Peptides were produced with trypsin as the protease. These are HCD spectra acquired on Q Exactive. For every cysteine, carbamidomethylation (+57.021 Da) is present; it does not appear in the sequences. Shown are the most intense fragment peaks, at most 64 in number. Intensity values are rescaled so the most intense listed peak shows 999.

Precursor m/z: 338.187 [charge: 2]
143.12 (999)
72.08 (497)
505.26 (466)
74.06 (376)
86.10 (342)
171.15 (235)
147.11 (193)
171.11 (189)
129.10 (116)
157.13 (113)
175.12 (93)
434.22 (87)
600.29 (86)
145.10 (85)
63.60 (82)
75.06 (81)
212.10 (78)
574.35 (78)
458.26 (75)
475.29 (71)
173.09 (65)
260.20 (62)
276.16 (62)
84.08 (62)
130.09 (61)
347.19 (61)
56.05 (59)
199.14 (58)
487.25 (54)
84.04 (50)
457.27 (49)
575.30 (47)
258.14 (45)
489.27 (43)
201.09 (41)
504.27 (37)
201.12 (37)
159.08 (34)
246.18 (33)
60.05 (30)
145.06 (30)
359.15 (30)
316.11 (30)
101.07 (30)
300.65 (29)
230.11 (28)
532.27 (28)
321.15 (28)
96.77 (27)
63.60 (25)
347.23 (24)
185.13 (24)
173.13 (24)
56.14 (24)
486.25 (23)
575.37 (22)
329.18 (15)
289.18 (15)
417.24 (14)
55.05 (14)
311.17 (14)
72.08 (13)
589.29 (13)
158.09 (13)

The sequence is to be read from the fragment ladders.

Precursor m/z 338.187, charge 2+, neutral mass 674.359 Da.

Reading the y ions from the C-terminus, with water plus a proton (19.018) as the start:
y1 147.11: +128.09 = K
y2 276.16: +129.05 = E
y3 347.19: +71.03 = A
y4 434.22: +87.03 = S
y5 505.26: +71.04 = A
Delta mass, final y ion to intact peptide (MH+): 170.11 = a gap, perhaps A + V, or G + L/I

The b series is read from the N-terminus and starts from a proton (1.007):
b2 171.11: +170.10 = a gap, perhaps A + V, or G + L/I
b4 329.18: +158.07 = a gap, perhaps A + S, or G + T
Gap from the last b ion to MH+ - H2O: 328.18 = a gap of unknown composition

These singly charged ions give only part of the sequence: {170.10}ASAEK.

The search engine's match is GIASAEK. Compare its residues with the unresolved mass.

170.10 = GI (calculated 170.106)
Total: 674.360 Da calculated, 674.359 Da from the precursor.

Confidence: confident, 99%
What each peak is:
60.05	imm(S)
84.04	imm(E-H2O)
84.08	imm(K-NH3)
86.10	imm(L/I)
129.10	y1-H2O
130.09	y1-NH3
143.12	a2
147.11	y1
157.13	int. IA-CO
159.08	int. AS
171.11	b2
173.09	int. AE-CO
185.13	int. IA
201.09	int. AE
212.10	int. ASA-H2O
230.11	int. ASA
258.14	y2-H2O
276.16	y2
311.17	b4-H2O
329.18	b4
347.19	y3
359.15	int. ASAE
434.22	y4
487.25	y5-H2O
505.26	y5